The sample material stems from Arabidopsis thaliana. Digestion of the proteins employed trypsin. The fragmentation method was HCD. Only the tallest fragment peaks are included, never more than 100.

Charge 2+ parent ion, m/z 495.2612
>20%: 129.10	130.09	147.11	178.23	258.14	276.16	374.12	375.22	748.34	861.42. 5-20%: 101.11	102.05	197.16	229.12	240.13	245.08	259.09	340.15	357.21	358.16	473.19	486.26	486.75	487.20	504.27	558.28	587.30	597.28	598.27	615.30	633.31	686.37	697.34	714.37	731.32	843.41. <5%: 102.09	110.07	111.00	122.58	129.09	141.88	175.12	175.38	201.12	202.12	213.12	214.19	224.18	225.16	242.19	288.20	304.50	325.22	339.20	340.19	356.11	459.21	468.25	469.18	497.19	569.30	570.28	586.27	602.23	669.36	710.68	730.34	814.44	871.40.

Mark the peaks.
129.10 -> y1-18; 861.42 -> y7; 748.34 -> y6; 374.12 -> internal-DEE; 258.14 -> y2-18; 147.11 -> y1; 130.09 -> y1-17; 276.16 -> y2; 375.22 -> y3; 487.20 -> internal-LDEE; 633.31 -> y5; 615.30 -> b5; 245.08 -> internal-DE; 229.12 -> internal-LD; 358.16 -> internal-LDE; 102.05 -> immonium E; 473.19 -> internal-DEEV; 714.37 -> b6; 598.27 -> b5-17; 504.27 -> y4; 486.75 -> precursor-17^2; 843.41 -> b7; 259.09 -> internal-EE; 101.11 -> a1; 686.37 -> a6; 340.15 -> internal-LDE-18; 357.21 -> b3; 597.28 -> b5-18; 486.26 -> b4; 587.30 -> a5; 697.34 -> b6-17; 731.32 -> y6-17; 201.12 -> internal-LD-28; 242.19 -> b2; 214.19 -> a2; 340.19 -> b3-17; 224.18 -> b2-18; 356.11 -> internal-DEE-18; 339.20 -> b3-18; 225.16 -> b2-17

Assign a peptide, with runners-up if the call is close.
KLDEEVEK
How sure: 0.99
Other possibilities: none in contention

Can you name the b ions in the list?
b2, b3, b4, b5, b6 and b7.

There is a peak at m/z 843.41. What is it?
The ion b7 accounts for m/z 843.41: the first 7 residues (KLDEEVE), charge 1+.